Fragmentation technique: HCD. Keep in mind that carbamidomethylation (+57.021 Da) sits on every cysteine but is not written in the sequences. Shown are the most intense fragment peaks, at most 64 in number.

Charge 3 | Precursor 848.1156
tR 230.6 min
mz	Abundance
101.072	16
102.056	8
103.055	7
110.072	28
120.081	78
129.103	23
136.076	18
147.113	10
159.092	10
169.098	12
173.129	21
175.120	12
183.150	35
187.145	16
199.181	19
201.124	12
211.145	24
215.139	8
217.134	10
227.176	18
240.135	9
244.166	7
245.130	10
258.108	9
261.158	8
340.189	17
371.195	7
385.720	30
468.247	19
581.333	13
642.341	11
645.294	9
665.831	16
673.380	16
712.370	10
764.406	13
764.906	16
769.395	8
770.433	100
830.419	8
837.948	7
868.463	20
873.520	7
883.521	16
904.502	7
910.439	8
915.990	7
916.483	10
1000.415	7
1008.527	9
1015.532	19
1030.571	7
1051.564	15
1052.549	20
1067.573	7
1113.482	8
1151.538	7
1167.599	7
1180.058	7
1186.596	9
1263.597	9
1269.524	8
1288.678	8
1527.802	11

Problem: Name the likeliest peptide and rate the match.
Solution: PLEQLMGVFPAASGNFLPPSWRK (high)

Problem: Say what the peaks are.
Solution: Q immonium 101.072, E immonium 102.056, F immonium 120.081, y1-H2O 129.103, y1 147.113, W immonium 159.092, PA internal 169.098, a2 183.150, b2 211.145, FP-CO internal 217.134, PAA internal 240.135, FP internal 245.130, EQ internal 258.108, FL internal 261.158, b3 340.189, LEQ internal 371.195, y6 2+ 385.720, b4 468.247, b5 581.333, y5 673.380, b6 712.370, y14 2+ 764.406, y14 2+ iso1 764.906, b7 769.395, y6 770.433, y15 2+ 837.948, b8 868.463, y7 883.521, y17 2+ 915.990, y17 2+ iso1 916.483, b9 1015.532, y11 1288.678, y14 1527.802